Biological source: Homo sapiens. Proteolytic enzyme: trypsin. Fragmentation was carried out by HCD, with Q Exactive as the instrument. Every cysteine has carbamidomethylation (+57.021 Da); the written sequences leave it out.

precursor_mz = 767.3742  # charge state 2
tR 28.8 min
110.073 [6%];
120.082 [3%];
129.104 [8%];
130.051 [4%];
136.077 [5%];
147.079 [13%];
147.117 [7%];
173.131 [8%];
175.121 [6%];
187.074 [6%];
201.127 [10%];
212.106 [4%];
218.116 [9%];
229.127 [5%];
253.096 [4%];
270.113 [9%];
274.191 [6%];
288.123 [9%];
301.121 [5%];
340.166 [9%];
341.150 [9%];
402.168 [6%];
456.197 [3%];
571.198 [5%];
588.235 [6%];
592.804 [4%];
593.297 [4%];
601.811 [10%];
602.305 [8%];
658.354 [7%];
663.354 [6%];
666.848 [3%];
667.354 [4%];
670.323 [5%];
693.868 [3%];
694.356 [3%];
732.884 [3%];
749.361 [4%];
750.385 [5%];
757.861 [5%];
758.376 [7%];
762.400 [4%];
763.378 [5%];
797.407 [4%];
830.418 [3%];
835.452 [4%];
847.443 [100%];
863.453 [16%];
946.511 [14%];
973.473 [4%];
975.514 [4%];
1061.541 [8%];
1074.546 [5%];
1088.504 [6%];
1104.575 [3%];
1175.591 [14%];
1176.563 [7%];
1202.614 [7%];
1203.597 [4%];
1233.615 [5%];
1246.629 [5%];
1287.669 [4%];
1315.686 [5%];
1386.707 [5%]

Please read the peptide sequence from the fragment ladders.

The neutral mass calculated from the precursor m/z 767.3742 and charge 2+ is 1532.734 Da.

The y series goes from the C-terminus, and its starting value is water plus a proton (19.018):
y1 175.121: +156.103 = R
y2 274.191: +99.070 = V
y 663.354: +389.163 = residues left unassigned
y 750.385: +87.031 = S
y 847.443: +97.058 = P
y 946.511: +99.068 = V
y 1061.541: +115.030 = D
y 1175.591: +114.050 = N
y 1246.629: +71.038 = A
How far from the last y ion to MH+? 287.11 = maybe T + W; order not shown

The b-ion series, read from the N-terminus, with a start of 1.007 (one proton):
b 187.074: +186.067 = maybe W, or A + D, or E + G; order not shown
b 288.123: +101.049 = T
b 588.235: +300.112 = maybe H + Y, or N + W; order not shown

Result: [186.067 Da]TANDVPS[389.163 Da]VR, incomplete where a mass is shown.

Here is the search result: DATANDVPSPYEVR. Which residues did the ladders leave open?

186.067: DA, 186.064 by calculation
389.163: PYE, 389.159 by calculation
Peptide mass: 1532.711 Da (calculated).

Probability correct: 99%
Peak labels:
| m/z | ion |
|---|---|
| 175.121 | y1 |
| 274.191 | y2 |
| 663.354 | y5 |
| 750.385 | y6 |
| 847.443 | y7 |
| 946.511 | y8 |
| 1061.541 | y9 |
| 1175.591 | y10 |
| 1246.629 | y11 |
| 187.074 | b2 |
| 288.123 | b3 |
| 588.235 | b6 |
| 830.418 | y7-NH3 |
| 270.113 | b3-H2O |
| 341.150 | b4-H2O |
| 301.121 | AND internal |
| 402.168 | TAND internal |
| 136.077 | immonium Y |